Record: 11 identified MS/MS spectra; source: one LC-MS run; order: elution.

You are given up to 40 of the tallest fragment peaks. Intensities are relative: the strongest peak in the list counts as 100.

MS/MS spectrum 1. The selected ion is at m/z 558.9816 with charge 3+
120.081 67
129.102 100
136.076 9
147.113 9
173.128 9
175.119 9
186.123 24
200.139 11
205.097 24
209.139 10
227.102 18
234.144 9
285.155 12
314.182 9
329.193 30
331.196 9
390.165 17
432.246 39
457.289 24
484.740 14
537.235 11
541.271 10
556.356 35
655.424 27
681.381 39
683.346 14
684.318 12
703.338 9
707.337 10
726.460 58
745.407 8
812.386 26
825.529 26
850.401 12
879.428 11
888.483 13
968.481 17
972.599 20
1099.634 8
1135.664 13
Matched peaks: 175.119 -> y1 +R; 329.193 -> y3 +PG; 457.289 -> y4 +K; 556.356 -> y5 +V; 655.424 -> y6 +V; 726.460 -> y7 +A; 825.529 -> y8 +V; 972.599 -> y9 +F; 1135.664 -> y10 +Y; 681.381 -> y12++ +PE; 745.407 -> y14++ +GA; 186.123 -> b2 +GK; 314.182 -> b4 +GA; 703.338 -> b7 +PEY; 850.401 -> b8 +F; 227.102 -> int PE; 390.165 -> int PEY; 537.235 -> int PEYF; 707.337 -> int PEYFVA; 120.081 -> F immonium; 136.076 -> Y immonium
Plausible peptides:
1) GKGAPEYFVAVVKPGR, probability 0.99

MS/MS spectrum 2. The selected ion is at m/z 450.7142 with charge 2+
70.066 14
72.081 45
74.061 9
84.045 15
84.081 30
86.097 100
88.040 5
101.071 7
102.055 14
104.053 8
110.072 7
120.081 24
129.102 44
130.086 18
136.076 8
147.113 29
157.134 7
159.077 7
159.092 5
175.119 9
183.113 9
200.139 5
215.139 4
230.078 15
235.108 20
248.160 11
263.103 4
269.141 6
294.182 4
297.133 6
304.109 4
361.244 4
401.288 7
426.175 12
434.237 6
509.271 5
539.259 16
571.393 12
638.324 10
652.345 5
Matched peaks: 175.119 -> y1 +R; 434.237 -> y4 +ATS; 638.324 -> y6 +GF; 263.103 -> b2 +DF; 88.040 -> a1; 235.108 -> a2; 74.061 -> T immonium; 120.081 -> F immonium
Plausible peptides:
1) DFGFATSR, probability 0.90

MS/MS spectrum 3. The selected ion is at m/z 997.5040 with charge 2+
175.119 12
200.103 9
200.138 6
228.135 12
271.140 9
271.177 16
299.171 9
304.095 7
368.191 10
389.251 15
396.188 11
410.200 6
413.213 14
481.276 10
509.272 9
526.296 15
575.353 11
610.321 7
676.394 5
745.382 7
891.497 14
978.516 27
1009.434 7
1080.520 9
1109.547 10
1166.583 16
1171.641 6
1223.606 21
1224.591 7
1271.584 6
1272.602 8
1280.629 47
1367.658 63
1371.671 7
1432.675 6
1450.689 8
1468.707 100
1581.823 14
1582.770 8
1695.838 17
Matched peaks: 175.119 -> y1 +R; 389.251 -> y3 +TI; 575.353 -> y5 +SV; 676.394 -> y6 +T; 891.497 -> y9 +GSA; 978.516 -> y10 +S; 1109.547 -> y11 +M; 1166.583 -> y12 +G; 1223.606 -> y13 +G; 1280.629 -> y14 +G; 1367.658 -> y15 +S; 1468.707 -> y16 +T; 1695.838 -> y18 +NI; 200.103 -> b3 +AAG; 299.171 -> b4 +V; 413.213 -> b5 +N; 526.296 -> b6 +I; 271.177 -> y2-NH3; 1450.689 -> y16-H2O; 396.188 -> b5-NH3; 509.272 -> b6-NH3; 610.321 -> b7-NH3; 200.138 -> int NI-CO; 228.135 -> int NI; 271.140 -> int GVN
Plausible peptides:
1) AAGVNITSGGGMSGSATSVTIR, probability 0.99

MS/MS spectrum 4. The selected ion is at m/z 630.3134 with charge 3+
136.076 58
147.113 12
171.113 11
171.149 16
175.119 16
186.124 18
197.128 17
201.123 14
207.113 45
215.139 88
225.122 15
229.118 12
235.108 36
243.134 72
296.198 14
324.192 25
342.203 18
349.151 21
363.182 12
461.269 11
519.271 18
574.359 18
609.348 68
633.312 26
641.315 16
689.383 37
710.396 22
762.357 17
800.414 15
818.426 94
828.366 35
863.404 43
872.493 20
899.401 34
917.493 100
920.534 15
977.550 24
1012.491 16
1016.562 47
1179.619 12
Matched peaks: 175.119 -> y1 +R; 609.348 -> y5; 710.396 -> y6 +T; 920.534 -> y8 +PL; 977.550 -> y9 +G; 1179.619 -> y11 +SD; 235.108 -> b2 +AY; 349.151 -> b3 +N; 207.113 -> a2; 136.076 -> Y immonium
Plausible peptides:
1) AYNVDFSDGPLTPLHSR, probability 0.99
Apparently also in the isolation window: ELVVEDLNSLK/2 at m/z 629.85, with 147.113 -> y1; 243.134 -> b2; 342.203 -> b3; 574.359 -> y5; 689.383 -> y6; 818.426 -> y7; 917.493 -> y8; 1016.562 -> y9

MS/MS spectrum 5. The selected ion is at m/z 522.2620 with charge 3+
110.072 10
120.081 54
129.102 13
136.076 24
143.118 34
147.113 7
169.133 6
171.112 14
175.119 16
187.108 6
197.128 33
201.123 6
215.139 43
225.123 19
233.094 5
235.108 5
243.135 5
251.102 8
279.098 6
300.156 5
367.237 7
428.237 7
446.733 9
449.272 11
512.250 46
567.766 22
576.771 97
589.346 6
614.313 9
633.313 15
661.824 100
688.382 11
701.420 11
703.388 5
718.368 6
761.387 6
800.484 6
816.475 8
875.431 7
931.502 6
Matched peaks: 175.119 -> y1 +R; 446.733 -> y6++; 512.250 -> y7++ +M; 576.771 -> y8++ +E; 633.313 -> y9++ +L; 661.824 -> y10++ +G; 718.368 -> y11++ +L; 243.135 -> b2 +EL; 300.156 -> b3 +G; 428.237 -> y3-NH3; 614.313 -> y4-NH3; 761.387 -> y5-NH3; 875.431 -> y6-NH3; 567.766 -> y8-H2O++; 225.123 -> b2-H2O; 215.139 -> a2; 143.118 -> int LG-CO; 171.112 -> int LG; 120.081 -> F immonium
Plausible peptides:
1) ELGLEMNFWNRR, probability 0.99

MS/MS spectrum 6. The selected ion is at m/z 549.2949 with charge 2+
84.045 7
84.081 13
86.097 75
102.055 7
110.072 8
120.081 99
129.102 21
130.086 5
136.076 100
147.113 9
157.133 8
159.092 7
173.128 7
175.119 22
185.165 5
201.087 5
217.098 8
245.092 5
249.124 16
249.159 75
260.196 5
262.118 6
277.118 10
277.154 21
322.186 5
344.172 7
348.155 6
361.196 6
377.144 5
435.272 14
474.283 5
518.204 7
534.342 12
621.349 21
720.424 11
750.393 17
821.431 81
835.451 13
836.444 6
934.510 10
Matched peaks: 175.119 -> y1 +R; 361.196 -> y2 +W; 474.283 -> y3 +I; 621.349 -> y4 +F; 750.393 -> y5 +E; 821.431 -> y6 +A; 934.510 -> y7 +L; 277.154 -> b2 +YL; 344.172 -> y2-NH3; 249.159 -> a2; 201.087 -> int AE; 249.124 -> int EF-CO; 277.118 -> int EF; 348.155 -> int AEF; 84.045 -> E-H2O immonium; 86.097 -> L/I immonium; 102.055 -> E immonium; 120.081 -> F immonium; 136.076 -> Y immonium; 159.092 -> W immonium
Plausible peptides:
1) YLAEFIWR, probability 0.99

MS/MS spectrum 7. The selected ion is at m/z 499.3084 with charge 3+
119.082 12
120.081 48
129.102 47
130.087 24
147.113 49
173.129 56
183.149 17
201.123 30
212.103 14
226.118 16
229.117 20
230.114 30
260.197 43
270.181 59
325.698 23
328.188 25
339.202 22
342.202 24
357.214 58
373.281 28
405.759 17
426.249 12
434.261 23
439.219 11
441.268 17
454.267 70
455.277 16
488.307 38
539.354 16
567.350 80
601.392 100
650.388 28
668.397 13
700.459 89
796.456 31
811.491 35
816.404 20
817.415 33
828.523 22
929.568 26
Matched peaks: 147.113 -> y1 +K; 260.197 -> y2 +I; 373.281 -> y3 +I; 488.307 -> y4 +D; 601.392 -> y5 +L; 700.459 -> y6 +V; 828.523 -> y7 +Q; 929.568 -> y8 +T; 357.214 -> b3 +KID; 454.267 -> b4 +P; 567.350 -> b5 +I; 668.397 -> b6 +T; 796.456 -> b7 +Q; 129.102 -> y1-H2O; 130.087 -> y1-NH3; 811.491 -> y7-NH3; 405.759 -> y7-H2O++; 339.202 -> b3-H2O; 650.388 -> b6-H2O; 325.698 -> b6-H2O++; 539.354 -> a5; 201.123 -> int ID-CO; 212.103 -> int TQ-H2O; 229.117 -> int ID; 230.114 -> int TQ; 328.188 -> int VLD; 342.202 -> int LDI; 441.268 -> int VLDI
Plausible peptides:
1) KIDPITQVLDIIK, probability 0.99

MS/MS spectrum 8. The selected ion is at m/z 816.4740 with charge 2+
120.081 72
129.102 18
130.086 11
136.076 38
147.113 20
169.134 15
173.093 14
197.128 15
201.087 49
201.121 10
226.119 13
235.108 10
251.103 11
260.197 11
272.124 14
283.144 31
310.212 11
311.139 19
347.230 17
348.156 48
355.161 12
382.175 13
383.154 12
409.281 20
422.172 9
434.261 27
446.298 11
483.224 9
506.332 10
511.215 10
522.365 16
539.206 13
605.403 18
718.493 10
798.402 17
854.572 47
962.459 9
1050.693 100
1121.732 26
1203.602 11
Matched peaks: 147.113 -> y1 +K; 446.298 -> y4 +LSV; 854.572 -> y8; 1050.693 -> y10 +PV; 1121.732 -> y11 +A; 201.087 -> b2 +AE; 348.156 -> b3 +F; 511.215 -> b4 +Y; 129.102 -> y1-H2O; 130.086 -> y1-NH3; 173.093 -> a2; 483.224 -> a4; 169.134 -> int PV-CO; 197.128 -> int PV; 235.108 -> int YA; 283.144 -> int FY-CO; 310.212 -> int PVL; 311.139 -> int FY; 382.175 -> int FYA; 409.281 -> int VPVL; 506.332 -> int PVPVL; 522.365 -> int PVLVL; 605.403 -> int PVPVLV; 120.081 -> F immonium; 136.076 -> Y immonium
Plausible peptides:
1) AEFYAPVPVLVLSVK, probability 0.99

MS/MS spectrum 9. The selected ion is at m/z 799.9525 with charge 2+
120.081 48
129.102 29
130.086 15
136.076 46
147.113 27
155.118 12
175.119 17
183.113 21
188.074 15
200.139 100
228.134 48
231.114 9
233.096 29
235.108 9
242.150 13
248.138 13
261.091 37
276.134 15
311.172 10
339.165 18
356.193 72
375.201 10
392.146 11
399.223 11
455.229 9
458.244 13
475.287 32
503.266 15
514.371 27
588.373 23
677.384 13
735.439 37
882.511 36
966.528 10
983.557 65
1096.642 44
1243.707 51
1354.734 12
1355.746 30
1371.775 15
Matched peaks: 147.113 -> y1 +K; 475.287 -> y4 +NTI; 588.373 -> y5 +I; 735.439 -> y6 +F; 882.511 -> y7 +F; 983.557 -> y8 +T; 1096.642 -> y9 +L; 1243.707 -> y10 +F; 1371.775 -> y11 +Q; 228.134 -> b2 +NL; 356.193 -> b3 +Q; 503.266 -> b4 +F; 129.102 -> y1-H2O; 130.086 -> y1-NH3; 966.528 -> y8-NH3; 1354.734 -> y11-NH3; 677.384 -> y11-H2O++; 339.165 -> b3-NH3; 200.139 -> a2; 242.150 -> int LQ; 248.138 -> int QF-CO; 276.134 -> int QF; 375.201 -> int FIN; 120.081 -> F immonium
Plausible peptides:
1) NLQFLTFFINTIK, probability 0.99

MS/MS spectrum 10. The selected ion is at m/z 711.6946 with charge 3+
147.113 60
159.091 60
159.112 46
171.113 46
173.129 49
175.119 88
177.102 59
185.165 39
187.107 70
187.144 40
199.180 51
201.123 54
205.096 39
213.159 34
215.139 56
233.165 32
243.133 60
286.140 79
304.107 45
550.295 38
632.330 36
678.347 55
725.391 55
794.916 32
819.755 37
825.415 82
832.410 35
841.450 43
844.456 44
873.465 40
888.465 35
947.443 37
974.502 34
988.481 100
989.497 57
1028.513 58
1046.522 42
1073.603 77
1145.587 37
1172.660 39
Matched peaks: 147.113 -> y1 +K; 678.347 -> y6; 825.415 -> y7 +F; 988.481 -> y8 +Y; 725.391 -> b7; 888.465 -> b8 +Y; 1046.522 -> b10 +GT; 1145.587 -> b11 +V; 175.119 -> b3-H2O++; 550.295 -> b5-NH3; 1028.513 -> b10-H2O
Plausible peptides:
1) IRPEATGYGTVYFAESMLK, probability 0.90

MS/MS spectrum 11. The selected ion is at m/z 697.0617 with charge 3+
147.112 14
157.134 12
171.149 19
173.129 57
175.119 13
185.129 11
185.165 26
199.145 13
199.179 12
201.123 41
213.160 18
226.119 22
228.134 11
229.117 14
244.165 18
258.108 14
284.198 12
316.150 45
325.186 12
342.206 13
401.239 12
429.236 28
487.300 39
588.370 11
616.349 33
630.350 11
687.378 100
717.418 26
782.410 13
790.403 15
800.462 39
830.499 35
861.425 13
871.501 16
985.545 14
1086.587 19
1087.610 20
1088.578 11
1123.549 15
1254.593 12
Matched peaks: 147.112 -> y1 +K; 588.370 -> y6; 717.418 -> y7 +E; 830.499 -> y8 +L; 199.145 -> b2 +VV; 171.149 -> a2
Plausible peptides:
1) VVAGVGFPQFSAVLEVSAAIK, probability 0.90
Apparently also in the isolation window: SIDIIMTEVTNAIAEGLAAR/3 at m/z 696.70, with 175.119 -> y1; 201.123 -> b2; 316.150 -> b3; 429.236 -> b4; 487.300 -> y5; 687.378 -> y7; 800.462 -> y8; 871.501 -> y9; 985.545 -> y10; 1086.587 -> y11

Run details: Organism of origin: Maribacter sp. MAR_2009_72. The sample: strain: MAR_2009_72 (DSM 29384); material: cells; medium: HaHa_100V with 0.3 g/L casamino acids; treatment: galactose; dose: 2 g/L; time: harvest at OD600 0.25. Protease: trypsin. MS instrument: Q Exactive HF | fragmentation: HCD.